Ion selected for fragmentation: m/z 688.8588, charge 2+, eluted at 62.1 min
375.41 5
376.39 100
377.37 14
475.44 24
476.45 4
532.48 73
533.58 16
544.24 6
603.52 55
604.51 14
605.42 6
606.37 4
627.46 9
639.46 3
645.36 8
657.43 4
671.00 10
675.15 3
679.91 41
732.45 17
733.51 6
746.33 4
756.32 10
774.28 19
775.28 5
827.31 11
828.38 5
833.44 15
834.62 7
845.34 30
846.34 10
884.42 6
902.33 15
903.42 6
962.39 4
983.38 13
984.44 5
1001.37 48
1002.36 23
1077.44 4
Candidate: VAEDETEAGVK(tmt)
Probability: 99%
Chemical formula: C55[13C]4H98N13[15N]O23
Mass error: -0.2 ppm
Share of listed intensity explained: 95%
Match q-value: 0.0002
Species: Mus musculus
Neutral mass: 1375.703 Da
Assignments:
375.41 5 ?
376.39 100 y1
377.37 14 y1 iso1
475.44 24 y2
476.45 4 y2 iso1
532.48 73 y3
533.58 16 y3 iso1
544.24 6 b5
603.52 55 y4
604.51 14 y4 iso1
605.42 6 ?
606.37 4 ?
627.46 9 b6-H2O
639.46 3 y10²⁺
645.36 8 b6
657.43 4 ?
671.00 10 ?
675.15 3 ?
679.91 41 parent-H2O²⁺
732.45 17 y5
733.51 6 y5 iso1
746.33 4 a7
756.32 10 b7-H2O
774.28 19 b7
775.28 5 b7 iso1
827.31 11 b8-H2O
828.38 5 b8-H2O iso1
833.44 15 y6
834.62 7 y6 iso1
845.34 30 b8
846.34 10 b8 iso1
884.42 6 b9-H2O
902.33 15 b9
903.42 6 b9 iso1
962.39 4 y7
983.38 13 b10-H2O
984.44 5 b10-H2O iso1
1001.37 48 b10
1002.36 23 b10 iso1
1077.44 4 y8

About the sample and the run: The biological material was derived from Mus musculus. Sample conditions: strain: C2C12; material: myoblast cells; treatment: APEX-galectin-1 proximity labeling; extract: streptavidin enrichment of biotinylated proteins. Proteolysis was carried out with trypsin. Instrument = Orbitrap Fusion; fragmentation = CID. Fragments were measured at unit resolution, so match them within 0.5 m/z.